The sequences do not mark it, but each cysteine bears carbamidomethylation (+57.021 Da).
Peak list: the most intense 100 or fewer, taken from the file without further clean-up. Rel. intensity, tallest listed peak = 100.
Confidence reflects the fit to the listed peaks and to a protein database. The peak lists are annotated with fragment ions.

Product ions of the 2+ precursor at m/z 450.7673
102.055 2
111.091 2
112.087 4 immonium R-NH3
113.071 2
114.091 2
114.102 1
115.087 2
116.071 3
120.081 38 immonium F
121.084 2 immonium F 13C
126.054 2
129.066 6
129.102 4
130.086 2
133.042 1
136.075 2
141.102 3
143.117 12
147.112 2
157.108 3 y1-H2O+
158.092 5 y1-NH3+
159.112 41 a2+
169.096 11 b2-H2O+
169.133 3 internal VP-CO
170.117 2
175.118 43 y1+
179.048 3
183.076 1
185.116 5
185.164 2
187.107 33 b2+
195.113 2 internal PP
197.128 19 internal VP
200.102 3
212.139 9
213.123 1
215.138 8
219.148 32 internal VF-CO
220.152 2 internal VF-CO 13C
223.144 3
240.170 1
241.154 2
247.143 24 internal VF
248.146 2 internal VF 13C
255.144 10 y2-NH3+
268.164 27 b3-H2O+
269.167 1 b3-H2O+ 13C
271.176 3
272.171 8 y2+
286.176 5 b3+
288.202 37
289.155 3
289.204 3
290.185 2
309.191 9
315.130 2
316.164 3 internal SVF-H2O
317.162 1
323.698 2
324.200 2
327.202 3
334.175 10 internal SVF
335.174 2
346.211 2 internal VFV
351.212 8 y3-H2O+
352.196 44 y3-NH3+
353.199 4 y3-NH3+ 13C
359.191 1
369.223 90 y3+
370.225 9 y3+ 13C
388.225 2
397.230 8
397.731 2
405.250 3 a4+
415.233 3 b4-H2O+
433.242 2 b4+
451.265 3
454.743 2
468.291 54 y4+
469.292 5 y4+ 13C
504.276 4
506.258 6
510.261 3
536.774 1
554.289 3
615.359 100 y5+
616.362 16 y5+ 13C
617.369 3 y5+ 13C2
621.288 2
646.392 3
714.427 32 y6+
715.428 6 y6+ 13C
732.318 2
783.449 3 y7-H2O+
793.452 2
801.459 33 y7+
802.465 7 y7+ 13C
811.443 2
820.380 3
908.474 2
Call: VSVFVPPR
Probability: 99%
Competing matches: none in contention
PTMs: none; Theoretical neutral mass: 899.5229 Da; Mass error: -3.2 ppm; Bonds covered: 7 of 7; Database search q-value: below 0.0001; Order taken from the database: none

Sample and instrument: The study's record names Mycobacterium tuberculosis and Homo sapiens. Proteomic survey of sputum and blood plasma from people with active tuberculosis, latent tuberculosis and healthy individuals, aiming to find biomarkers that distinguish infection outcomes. Conditions of this sample: extract: FASP tryptic digest. Digestion: trypsin. The fragmentation method was HCD, and the measurements were made on Q Exactive.